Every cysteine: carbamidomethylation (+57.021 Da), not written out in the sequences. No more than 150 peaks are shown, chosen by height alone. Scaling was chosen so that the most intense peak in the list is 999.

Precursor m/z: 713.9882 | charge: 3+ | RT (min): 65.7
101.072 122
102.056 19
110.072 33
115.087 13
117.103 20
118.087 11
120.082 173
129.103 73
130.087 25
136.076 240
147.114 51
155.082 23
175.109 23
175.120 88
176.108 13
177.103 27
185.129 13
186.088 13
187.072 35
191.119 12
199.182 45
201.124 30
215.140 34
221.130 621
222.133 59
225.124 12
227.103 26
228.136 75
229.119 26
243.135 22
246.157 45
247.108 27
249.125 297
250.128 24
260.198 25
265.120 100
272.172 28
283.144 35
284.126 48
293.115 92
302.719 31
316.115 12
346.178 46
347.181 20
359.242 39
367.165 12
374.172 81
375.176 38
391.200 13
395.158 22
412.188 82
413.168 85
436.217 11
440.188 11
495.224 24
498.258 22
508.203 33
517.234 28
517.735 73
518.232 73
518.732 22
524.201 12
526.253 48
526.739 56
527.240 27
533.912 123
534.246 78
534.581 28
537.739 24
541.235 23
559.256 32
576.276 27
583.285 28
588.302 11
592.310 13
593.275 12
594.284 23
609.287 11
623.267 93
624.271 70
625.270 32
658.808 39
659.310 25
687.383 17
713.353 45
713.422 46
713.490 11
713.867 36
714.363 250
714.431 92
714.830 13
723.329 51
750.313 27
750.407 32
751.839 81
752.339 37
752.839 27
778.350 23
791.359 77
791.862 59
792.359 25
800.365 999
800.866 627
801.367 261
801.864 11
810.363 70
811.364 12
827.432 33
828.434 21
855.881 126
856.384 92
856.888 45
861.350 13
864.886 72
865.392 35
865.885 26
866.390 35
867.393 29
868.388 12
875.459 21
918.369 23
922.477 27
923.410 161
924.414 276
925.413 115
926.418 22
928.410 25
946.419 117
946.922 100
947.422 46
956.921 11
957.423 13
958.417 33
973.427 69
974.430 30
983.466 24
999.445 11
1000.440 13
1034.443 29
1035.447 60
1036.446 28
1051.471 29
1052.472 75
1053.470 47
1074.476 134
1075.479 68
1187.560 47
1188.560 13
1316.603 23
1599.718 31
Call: TFYEPGEEITYSCKPGYV
Probability correct: 90%
Modified residues: only the fixed ones
Matched intensity: 53%
Source protein: Beta-2-glycoprotein 1 (APOH, P02749)
Measured neutral mass: 2138.943 Da
Residues whose order the peaks leave open: T1-F2, S12-Y17
Interpreted peaks: y1 (118.087), imm(F) (120.082), imm(Y) (136.076), a2 (221.130), a2 M+1 (222.133), b2 (249.125), b2 M+1 (250.128), b3 (412.188), y9(2+) (537.739), b4 (541.235), y10(2+) (594.284), y11(2+) (658.808), y11(2+) M+1 (659.310), y12(2+) (723.329), y13(2+) (751.839), y13(2+) M+1 (752.339), y13(2+) M+2 (752.839), y14-H2O(2+) (791.359), y14-H2O(2+) M+1 (791.862), y14-H2O(2+) M+2 (792.359), y14(2+) (800.365), y14(2+) M+1 (800.866), y14(2+) M+2 (801.367), y14(2+) M+3 (801.864), y7 (810.363), y7 M+1 (811.364), y15-H2O(2+) (855.881), y15-H2O(2+) M+1 (856.384), y15-H2O(2+) M+2 (856.888), y15(2+) (864.886), y15(2+) M+1 (865.392), y16(2+) (946.419), y16(2+) M+1 (946.922), y16(2+) M+2 (947.422), y8 (973.427), y8 M+1 (974.430), y9 (1074.476), y9 M+1 (1075.479), y10 (1187.560), y10 M+1 (1188.560), y11 (1316.603), y14 (1599.718)

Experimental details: The sample under study is from Homo sapiens. Experimental condition: material: saliva; clinical group: healthy. Precursors were fragmented using HCD.